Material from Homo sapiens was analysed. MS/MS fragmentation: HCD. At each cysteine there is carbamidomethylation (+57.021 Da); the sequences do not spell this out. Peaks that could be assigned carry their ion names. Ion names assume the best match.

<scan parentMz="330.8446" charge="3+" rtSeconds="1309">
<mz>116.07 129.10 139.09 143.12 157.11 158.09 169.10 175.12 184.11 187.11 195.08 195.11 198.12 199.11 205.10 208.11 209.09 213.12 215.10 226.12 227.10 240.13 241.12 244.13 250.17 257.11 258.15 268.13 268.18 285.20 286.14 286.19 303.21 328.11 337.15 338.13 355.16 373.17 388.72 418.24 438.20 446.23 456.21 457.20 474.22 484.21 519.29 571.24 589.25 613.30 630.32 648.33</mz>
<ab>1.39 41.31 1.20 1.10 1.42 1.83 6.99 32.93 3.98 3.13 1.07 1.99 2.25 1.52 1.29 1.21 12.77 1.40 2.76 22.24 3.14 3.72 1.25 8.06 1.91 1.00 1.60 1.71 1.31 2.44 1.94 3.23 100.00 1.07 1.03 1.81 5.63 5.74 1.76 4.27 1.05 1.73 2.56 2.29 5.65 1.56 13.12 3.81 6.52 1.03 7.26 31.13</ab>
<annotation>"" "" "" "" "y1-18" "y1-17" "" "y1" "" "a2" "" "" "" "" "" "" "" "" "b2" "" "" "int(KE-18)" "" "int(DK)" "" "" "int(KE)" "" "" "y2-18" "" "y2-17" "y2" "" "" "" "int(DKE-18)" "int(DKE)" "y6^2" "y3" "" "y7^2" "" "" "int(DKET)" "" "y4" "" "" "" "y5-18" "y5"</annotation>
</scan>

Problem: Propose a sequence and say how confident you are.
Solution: VDKETDKR
Probability: 0.99

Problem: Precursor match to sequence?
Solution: m/z (calc) = 330.8453; error = -2.2 ppm.

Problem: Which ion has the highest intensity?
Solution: m/z 303.21, ion y2, the last 2 residues (KR), charge 1+.

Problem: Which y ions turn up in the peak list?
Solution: y1, y2, y3, y4, y5, y6 and y7.

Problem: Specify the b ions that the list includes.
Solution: b2.